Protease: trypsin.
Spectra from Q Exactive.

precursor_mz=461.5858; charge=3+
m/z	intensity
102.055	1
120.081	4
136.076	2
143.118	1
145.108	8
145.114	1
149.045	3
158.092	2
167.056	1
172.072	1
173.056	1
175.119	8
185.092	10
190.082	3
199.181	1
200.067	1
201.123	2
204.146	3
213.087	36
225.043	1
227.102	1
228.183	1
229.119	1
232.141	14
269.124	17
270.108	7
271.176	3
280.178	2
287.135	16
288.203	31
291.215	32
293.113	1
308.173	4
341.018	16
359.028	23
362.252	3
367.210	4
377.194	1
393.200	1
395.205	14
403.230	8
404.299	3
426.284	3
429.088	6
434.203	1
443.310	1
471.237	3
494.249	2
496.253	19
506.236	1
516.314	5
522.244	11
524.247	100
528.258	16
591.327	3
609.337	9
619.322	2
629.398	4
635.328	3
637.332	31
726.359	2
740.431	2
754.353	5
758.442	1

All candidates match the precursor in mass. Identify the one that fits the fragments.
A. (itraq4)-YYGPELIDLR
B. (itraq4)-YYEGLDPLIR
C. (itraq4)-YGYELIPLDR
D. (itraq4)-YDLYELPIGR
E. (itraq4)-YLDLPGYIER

A, peptide (itraq4)-YYGPELIDLR.

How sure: confident, 99%
Matched peaks:
ion	m/z
imm(E)	102.06
imm(Y)	136.08
intact tag	145.11
y1-NH3	158.09
y1	175.12
y2-NH3	271.18
a1	280.18
y2	288.20
b1	308.17
y3	403.23
b2	471.24
y4	516.31
b3	528.26
y5	629.40
a5	726.36
y6-H2O	740.43
b5	754.35
y6	758.44